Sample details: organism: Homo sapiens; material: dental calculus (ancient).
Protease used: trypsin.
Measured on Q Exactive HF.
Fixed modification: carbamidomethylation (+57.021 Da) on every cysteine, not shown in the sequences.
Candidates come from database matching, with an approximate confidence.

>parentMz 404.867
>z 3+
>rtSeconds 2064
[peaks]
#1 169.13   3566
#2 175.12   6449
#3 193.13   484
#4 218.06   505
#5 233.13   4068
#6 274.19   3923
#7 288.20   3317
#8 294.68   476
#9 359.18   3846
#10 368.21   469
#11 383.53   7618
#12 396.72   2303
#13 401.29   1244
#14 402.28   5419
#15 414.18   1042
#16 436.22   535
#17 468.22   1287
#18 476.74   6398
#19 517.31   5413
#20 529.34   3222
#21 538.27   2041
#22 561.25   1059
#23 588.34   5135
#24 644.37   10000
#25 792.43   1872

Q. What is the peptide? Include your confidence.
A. M[+15.9949]ICGFADKVR - confident, 99%

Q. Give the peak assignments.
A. y1 175.12 | y3-NH3++ 193.13 | int. CG 218.06 | a2 233.13 | y2 274.19 | y5++ 294.68 | y6++ 368.21 | precursor-CH4SO+++ 383.53 | y7++ 396.72 | y3 402.28 | b4-CH4SO 414.18 | y8-NH3++ 468.22 | y8++ 476.74 | y4 517.31 | b5-CH4SO 561.25 | y5 588.34 | y7 792.43

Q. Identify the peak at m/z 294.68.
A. Ion: y5++. m/z: 294.68. Corresponds to the last 5 residues (ADKVR), charge 2+.

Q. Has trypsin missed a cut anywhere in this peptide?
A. No cut occurred after K8, so the count is 1.